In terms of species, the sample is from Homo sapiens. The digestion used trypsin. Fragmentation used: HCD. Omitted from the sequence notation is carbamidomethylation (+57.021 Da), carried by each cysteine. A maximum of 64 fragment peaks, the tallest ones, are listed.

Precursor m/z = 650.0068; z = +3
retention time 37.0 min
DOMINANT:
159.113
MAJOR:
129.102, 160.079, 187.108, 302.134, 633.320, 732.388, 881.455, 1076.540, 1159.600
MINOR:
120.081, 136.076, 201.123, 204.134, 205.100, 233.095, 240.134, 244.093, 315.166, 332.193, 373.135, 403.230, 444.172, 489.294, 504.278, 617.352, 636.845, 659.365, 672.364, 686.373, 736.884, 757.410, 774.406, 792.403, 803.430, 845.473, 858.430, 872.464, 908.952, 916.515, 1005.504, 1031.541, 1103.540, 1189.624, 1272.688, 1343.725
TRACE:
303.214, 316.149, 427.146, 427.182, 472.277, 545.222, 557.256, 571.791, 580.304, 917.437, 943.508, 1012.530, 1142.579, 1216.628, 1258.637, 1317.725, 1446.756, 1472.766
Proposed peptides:
- SVDVTEKLACIVETAQGK, almost certain
Mods: only the fixed ones | Explained intensity: 59% | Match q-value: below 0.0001 | From protein: ATP-dependent RNA helicase DHX29 (DHX29, Q7Z478) | Protein positions: 1236-1253 | Species: Homo sapiens | Observed mass: 1946.999 Da | Stretches of unproven order: S1-V2, G17-K18
Ion assignments:
  129.102 y1-H2O
  159.113 a2
  187.108 b2
  201.123 internal VT
  204.134 y2
  302.134 b3
  315.166 y3-NH3
  316.149 internal DVT
  332.193 y3
  403.230 y4
  472.277 internal TEKL
  504.278 y5
  633.320 y6
  659.365 y12++
  732.388 y7
  774.406 y14++
  845.473 y8
  872.464 b8
  881.455 y16++
  943.508 b9
  1005.504 y9
  1076.540 y10
  1103.540 b10
  1189.624 y11
  1216.628 b11
  1317.725 y12
  1446.756 y13